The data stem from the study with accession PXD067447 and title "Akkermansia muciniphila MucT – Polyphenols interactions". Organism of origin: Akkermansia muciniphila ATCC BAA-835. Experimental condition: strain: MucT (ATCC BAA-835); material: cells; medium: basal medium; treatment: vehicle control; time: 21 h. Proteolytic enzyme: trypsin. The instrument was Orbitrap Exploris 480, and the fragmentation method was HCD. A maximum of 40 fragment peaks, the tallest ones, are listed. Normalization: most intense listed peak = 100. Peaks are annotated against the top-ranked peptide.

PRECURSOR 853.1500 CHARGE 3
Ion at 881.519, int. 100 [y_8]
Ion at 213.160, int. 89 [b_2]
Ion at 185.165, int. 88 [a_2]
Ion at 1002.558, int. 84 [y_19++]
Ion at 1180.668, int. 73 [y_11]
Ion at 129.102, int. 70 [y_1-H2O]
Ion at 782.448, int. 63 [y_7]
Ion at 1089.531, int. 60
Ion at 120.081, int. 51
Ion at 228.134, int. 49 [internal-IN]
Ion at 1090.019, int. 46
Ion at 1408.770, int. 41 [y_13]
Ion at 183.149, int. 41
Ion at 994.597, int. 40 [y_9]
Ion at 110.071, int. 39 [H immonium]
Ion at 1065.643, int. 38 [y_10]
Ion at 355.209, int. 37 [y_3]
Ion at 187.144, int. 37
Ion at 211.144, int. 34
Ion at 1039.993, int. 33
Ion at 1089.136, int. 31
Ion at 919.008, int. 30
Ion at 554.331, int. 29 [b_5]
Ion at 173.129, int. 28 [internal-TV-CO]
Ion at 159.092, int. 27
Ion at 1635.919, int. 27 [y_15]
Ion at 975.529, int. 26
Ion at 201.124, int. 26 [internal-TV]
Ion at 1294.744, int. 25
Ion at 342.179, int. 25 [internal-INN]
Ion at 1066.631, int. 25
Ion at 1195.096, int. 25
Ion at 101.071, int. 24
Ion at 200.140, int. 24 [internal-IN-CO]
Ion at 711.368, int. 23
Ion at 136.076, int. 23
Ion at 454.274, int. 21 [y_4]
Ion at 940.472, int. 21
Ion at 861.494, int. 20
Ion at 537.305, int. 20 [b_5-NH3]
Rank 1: LVINNPATVNLDIDAIVNTLVAHK
Chance of being right: 90%
Modifications: none
Formula: C114H193N31O35
Precursor mass error: +0.2 ppm
Share of listed intensity explained: 63%
Cleavages seen: 11 of 23
From protein: Outer membrane autotransporter barrel domain protein (Amuc_1283, B2URM3)
Protein positions: 2111-2134
Protein's organism: Akkermansia muciniphila